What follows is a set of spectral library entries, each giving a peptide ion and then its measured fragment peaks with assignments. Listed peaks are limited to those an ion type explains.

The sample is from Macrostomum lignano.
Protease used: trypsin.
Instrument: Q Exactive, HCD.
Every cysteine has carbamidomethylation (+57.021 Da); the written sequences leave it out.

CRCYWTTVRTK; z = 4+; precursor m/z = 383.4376
129.102 29 y_1-H2O
130.086 25 y_1-NH3
133.043 19 a_1
136.076 100 immonium Y
147.113 10 y_1
159.092 98 immonium W
175.108 12 int TT-CO
203.103 7 int TT
239.089 6 b_3++
300.113 18 b_2-NH3
302.693 14 y_5++
317.139 20 b_2
353.216 16 y_6++
404.261 12 y_3
449.174 17 a_3
460.142 7 b_3-NH3
477.170 31 b_3
503.331 29 y_4
604.377 26 y_5
612.239 21 a_4
640.232 17 b_4
705.428 15 y_6
ID confidence: confident

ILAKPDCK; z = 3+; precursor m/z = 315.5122
129.102 100 y_1-H2O
130.086 3 y_1-NH3
133.043 2 immonium C(cam)
147.113 6 y_1
199.180 7 a_2
260.115 3 y_4++
289.132 3 y_2-H2O
290.116 3 y_2-NH3
307.143 30 y_2
324.162 3 y_5++
422.170 4 y_3
501.212 3 y_4-H2O
519.223 33 y_4
647.318 4 y_5
718.355 4 y_6
ID confidence: confident

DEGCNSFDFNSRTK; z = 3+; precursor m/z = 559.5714
102.055 24 immonium E
120.081 73 immonium F
129.102 44 y_1-H2O
130.086 18 y_1-NH3
133.043 17 immonium C(cam)
147.113 19 y_1
217.082 100 a_2
245.077 38 b_2
491.294 9 y_4
551.270 11 y_9++
605.338 19 y_5
716.817 17 y_12++
752.407 19 y_6
867.432 28 y_7
1014.501 15 y_8
1101.530 9 y_9
ID confidence: confident

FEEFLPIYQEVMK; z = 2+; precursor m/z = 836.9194
120.081 100 immonium F
136.076 16 immonium Y
183.149 14 int LP-CO
211.144 7 int LP
233.164 4 int FL-CO
249.124 57 a_2
259.093 16 int EE
259.107 4 b_2-H2O
261.160 14 int FL
277.119 97 b_2
278.154 4 y_2
292.129 4 int YQ
357.177 5 int QEV
374.207 6 int PIY
377.223 5 y_3
388.150 13 b_3-H2O
390.202 5 int EFL
406.161 70 b_3
421.171 14 int YQE
502.267 13 int PIYQ
506.264 5 y_4
520.242 6 int YQEV
525.235 13 a_4
553.230 12 b_4
631.308 29 int PIYQE
634.318 7 y_5
730.379 16 int PIYQEV
797.387 16 y_6
1007.524 82 y_8
1120.606 14 y_9
ID confidence: confident

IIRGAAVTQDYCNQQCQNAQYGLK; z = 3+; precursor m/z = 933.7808
101.071 10 immonium Q
129.102 49 y_1-H2O
130.086 45 y_1-NH3
133.043 33 immonium C(cam)
136.076 100 immonium Y
147.113 68 y_1
199.181 10 a_2
244.093 10 int QD
260.197 23 y_2
289.097 11 int QC
317.218 87 y_3
345.140 30 int TQD
383.277 18 b_3
403.137 18 int CNQ
480.281 88 y_4
582.372 24 b_6
608.339 28 y_5
653.444 20 a_7
679.376 25 y_6
681.442 85 b_7
782.487 22 b_8
793.427 30 y_7
1025.574 54 b_10
1081.515 30 y_9
1188.632 18 b_11
ID confidence: confident

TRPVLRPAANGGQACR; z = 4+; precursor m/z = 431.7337
101.072 24 immonium Q
112.087 8 immonium R-NH3
115.051 8 int GG
133.043 12 immonium C(cam)
158.093 12 y_1-NH3
175.119 53 y_1
186.087 7 int AN
241.130 34 b_2-NH3
258.157 21 b_2
318.123 18 y_2-NH3
335.150 49 y_2
362.235 11 b_6++
406.187 100 y_3
446.280 41 b_8++
481.799 73 b_9++
517.220 43 y_4-NH3
534.246 30 y_4
538.820 24 b_10++
558.822 7 b_11-NH3++
567.328 14 b_11++
574.241 7 y_5-NH3
587.329 22 b_12-NH3++
591.268 8 y_5
595.842 35 b_12++
648.288 7 y_6
706.437 6 b_6-NH3
ID confidence: confident